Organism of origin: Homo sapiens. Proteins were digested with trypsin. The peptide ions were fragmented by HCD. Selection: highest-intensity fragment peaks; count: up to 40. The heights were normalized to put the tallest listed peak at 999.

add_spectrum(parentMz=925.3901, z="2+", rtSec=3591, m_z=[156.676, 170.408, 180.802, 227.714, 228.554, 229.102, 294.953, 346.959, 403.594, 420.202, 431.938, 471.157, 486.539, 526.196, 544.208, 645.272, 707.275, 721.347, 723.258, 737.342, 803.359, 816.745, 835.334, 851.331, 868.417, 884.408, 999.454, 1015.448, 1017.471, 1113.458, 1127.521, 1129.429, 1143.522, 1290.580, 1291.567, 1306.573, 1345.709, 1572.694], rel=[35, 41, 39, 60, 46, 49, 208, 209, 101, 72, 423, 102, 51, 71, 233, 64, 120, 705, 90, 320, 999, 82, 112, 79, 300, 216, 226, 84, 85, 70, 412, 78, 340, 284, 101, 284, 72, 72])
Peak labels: 420.202 = y(4), 721.347 = y(7), 868.417 = y(8), 1015.448 = y(9), 1143.522 = y(11), 1306.573 = y(12), 803.359 = y(15)++, 544.208 = b(5), 707.275 = b(6), 835.334 = b(8), 1129.429 = b(10), 645.272 = y(12)-NH3++, 526.196 = b(5)-H2O, 229.102 = internal PM
Peptide candidates:
- EDPMAYGAM(+15.99)FPGFGGMR | 0.75
- EDPM(+15.99)AYGAMFPGFGGMR | 0.15
The doubt is over which residue is modified.
Protein's organism: Homo sapiens